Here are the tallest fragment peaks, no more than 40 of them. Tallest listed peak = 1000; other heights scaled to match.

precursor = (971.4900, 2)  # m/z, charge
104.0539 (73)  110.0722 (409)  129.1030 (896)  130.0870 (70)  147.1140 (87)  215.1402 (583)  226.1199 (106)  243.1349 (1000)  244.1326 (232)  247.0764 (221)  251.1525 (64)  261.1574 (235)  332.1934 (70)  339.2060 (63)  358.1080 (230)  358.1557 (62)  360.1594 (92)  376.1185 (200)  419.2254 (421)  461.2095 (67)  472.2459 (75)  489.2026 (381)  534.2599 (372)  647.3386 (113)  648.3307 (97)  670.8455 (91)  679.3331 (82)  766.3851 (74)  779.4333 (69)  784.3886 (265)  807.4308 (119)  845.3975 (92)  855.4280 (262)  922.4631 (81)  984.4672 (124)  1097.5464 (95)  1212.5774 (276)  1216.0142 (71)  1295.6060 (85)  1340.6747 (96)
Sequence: LEMDLKDLEAHIDSANK
Conf.: high
Other candidates: none in contention
Theoretical neutral mass: 1940.9513 Da
Bond coverage: 14 of 16
Protein: Myosin-9 (MYH9, P35579)
Location: 1615-1631
Organism: Homo sapiens
Stretches of unproven order: L1-E2, M3-D4
Peak identities: 243.1349: b2, 129.1030: y1-H2O, 215.1402: a2, 419.2254: y4, 110.0722: immonium H, 489.2026: b4, 534.2599: y5, 1212.5774: y11, 784.3886: y7, 855.4280: y8, 261.1574: y2, 244.1326: y2-NH3, 358.1080: internal EMD-H2O, 247.0764: internal MD, 376.1185: internal EMD, 984.4672: y9, 647.3386: y6, 648.3307: b11²⁺, 1340.6747: y12, 1097.5464: y10, 360.1594: internal MDL, 845.3975: b7, 670.8455: y12²⁺, 147.1140: y1, 1295.6060: b11, 766.3851: y7-H2O, 104.0539: immonium M, 332.1934: y3, 130.0870: y1-NH3, 461.2095: a4, 251.1525: internal HI

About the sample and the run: Derived from Homo sapiens. Recorded for this sample: strain: HUVEC (primary human umbilical vein endothelial cells); material: endothelial cells; treatment: interleukin 1-beta; extract: cytoplasmic fraction; method: Q Exactive, data-dependent acquisition, label-free. Enzymatic digestion was performed using trypsin. Fragmentation used: HCD.